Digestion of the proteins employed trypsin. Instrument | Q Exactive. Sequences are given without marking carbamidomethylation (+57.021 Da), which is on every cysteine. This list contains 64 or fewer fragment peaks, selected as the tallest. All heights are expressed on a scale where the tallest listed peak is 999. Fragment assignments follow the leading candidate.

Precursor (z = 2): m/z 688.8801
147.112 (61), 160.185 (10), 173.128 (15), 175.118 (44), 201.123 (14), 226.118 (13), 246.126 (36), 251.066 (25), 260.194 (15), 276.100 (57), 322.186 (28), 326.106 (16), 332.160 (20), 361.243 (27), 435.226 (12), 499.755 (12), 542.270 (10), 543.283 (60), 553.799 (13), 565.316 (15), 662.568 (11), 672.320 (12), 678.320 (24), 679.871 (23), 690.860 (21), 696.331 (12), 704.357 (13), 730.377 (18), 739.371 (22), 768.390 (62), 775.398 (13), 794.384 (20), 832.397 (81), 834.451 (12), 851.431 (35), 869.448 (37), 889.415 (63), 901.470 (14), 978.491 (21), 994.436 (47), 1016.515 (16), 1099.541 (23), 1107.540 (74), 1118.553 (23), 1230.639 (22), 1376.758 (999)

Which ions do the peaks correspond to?
y1 147.11, y2 260.19, y3 361.24, b8^2 435.23, b9-H2O^2 499.76, b5 543.28, p-H2O^2 679.87, b7 768.39, b8-H2O 851.43, b8 869.45, b9 1016.52, b10-H2O 1099.54, b11 1230.64

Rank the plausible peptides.
LRSGEPQTFTLK
Probability: 0.98
Alternative assignments: none found

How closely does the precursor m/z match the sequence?
Calculated m/z: 688.8803; error: -0.2 ppm.

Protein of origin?
Integrin beta-1 (ITGB1, P05556), residues 123 to 134.